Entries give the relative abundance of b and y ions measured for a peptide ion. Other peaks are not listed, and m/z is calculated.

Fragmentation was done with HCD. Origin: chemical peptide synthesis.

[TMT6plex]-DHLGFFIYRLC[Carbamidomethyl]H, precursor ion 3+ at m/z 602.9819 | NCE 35
156.077   100.0 <y1>
241.632   18.0 <b2^2>
298.174   16.0 <b3^2>
316.107   7.0 <y2>
326.684   70.0 <b4^2>
345.197   28.0 <b1>
400.219   32.0 <b5^2>
431.224   4.0 <y6^2>
473.753   9.0 <b6^2>
482.256   87.0 <b2>
504.758   10.0 <y7^2>
530.295   4.0 <b7^2>
585.293   9.0 <y4>
595.340   7.0 <b3>
652.362   34.0 <b4>
689.877   14.0 <b9^2>
748.356   42.0 <y5>
799.430   23.0 <b5>
826.434   16.0 <b11^2>
861.440   36.0 <y6>
1008.508   29.0 <y7>
1155.577   8.0 <y8>
1212.598   14.0 <y9>

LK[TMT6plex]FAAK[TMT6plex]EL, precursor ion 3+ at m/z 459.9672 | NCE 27
132.102   4.0 <y1>
236.178   2.0 <b2^2>
261.145   3.0 <y2>
309.712   14.0 <b3^2>
345.231   8.0 <b4^2>
380.742   7.0 <y5^2>
454.276   6.0 <y6^2>
471.349   100.0 <b2>
559.379   43.0 <b6^2>
618.402   64.0 <y3>
623.900   10.0 <b7^2>
632.905   14.0 <y7^2>
689.440   69.0 <y4>
760.492   18.0 <b5>
907.545   5.0 <y6>

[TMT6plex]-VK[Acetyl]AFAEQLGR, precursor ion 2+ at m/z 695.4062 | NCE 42
175.119   85.0 <y1>
232.140   29.0 <y2>
329.239   93.0 <b1>
345.224   39.0 <y3>
394.747   8.0 <b5^2>
459.268   2.0 <b6^2>
473.283   61.0 <y4>
499.344   90.0 <b2>
570.381   100.0 <b3>
602.326   13.0 <y5>
673.363   19.0 <y6>
717.450   75.0 <b4>
788.487   55.0 <b5>
820.431   24.0 <y7>
891.468   36.0 <y8>
917.529   53.0 <b6>
1045.588   20.0 <b7>
1061.574   51.0 <y9>
1158.672   2.0 <b8>

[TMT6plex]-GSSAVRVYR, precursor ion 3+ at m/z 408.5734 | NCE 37
175.119   95.0 <y1>
287.192   7.0 <b1>
338.182   29.0 <y2>
346.714   5.0 <y5^2>
374.224   23.0 <b2>
382.232   4.0 <y6^2>
394.235   42.0 <b6^2>
425.748   5.0 <y7^2>
437.251   53.0 <y3>
443.769   5.0 <b7^2>
461.256   79.0 <b3>
469.264   8.0 <y8^2>
532.293   100.0 <b4>
631.361   15.0 <b5>